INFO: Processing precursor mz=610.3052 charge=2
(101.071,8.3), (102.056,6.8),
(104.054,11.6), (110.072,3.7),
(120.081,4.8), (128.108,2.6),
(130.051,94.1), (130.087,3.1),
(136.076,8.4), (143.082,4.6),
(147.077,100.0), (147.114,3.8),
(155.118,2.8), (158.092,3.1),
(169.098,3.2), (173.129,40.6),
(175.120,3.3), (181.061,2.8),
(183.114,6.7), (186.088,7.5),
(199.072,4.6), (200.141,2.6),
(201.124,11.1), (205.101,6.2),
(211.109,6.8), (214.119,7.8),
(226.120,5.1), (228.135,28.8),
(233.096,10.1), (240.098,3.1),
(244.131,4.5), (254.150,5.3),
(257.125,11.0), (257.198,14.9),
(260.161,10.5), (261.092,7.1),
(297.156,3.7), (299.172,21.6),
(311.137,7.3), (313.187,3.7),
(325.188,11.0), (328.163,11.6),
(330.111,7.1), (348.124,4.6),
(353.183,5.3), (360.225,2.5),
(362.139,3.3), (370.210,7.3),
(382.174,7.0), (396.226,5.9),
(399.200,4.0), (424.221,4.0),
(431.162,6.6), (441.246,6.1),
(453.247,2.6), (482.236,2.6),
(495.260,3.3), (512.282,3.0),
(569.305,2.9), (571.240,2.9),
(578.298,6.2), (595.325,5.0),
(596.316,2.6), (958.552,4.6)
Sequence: LNAAAATMESIQ 98%
Modifications: none | Chemical formula: C50H86N14O19S | Monoisotopic mass: 1218.5914 Da | Precursor error: +3.6 ppm | Explained intensity: 77% | Cleavages seen: 7 of 11 | Order not shown by the fragments: L1-N2, T7-S10
Peak annotations:
* 147.077 = y1
* 130.051 = y1-NH3
* 173.129 = int. SI-CO
* 228.135 = b2
* 299.172 = b3
* 104.054 = imm(M)
* 328.163 = int. NAAA
* 201.124 = int. SI
* 257.125 = int. NAA
* 260.161 = y2
* 233.096 = int. TM
* 101.071 = imm(Q)
* 214.119 = int. AAA
* 186.088 = int. NA
* 370.210 = b4
* 330.111 = int. MES-H2O
* 261.092 = int. ME
* 211.109 = b2-NH3
* 102.056 = imm(E)
* 183.114 = int. SI-H2O
* 205.101 = int. TM-CO
* 441.246 = b5
* 353.183 = b4-NH3
* 226.120 = int. AAT-H2O
* 595.325 = b7-H2O
* 348.124 = int. MES
* 143.082 = int. AA
* 244.131 = int. AAT
* 424.221 = b5-NH3
* 362.139 = int. TME
* 495.260 = b6-NH3
* 158.092 = int. NA-CO
* 512.282 = b6
* 200.141 = a2

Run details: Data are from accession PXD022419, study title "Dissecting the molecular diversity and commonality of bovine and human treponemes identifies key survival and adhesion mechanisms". Sample conditions: material: cell pellet. Digest: trypsin. The experiment used Q Exactive as its mass spectrometer.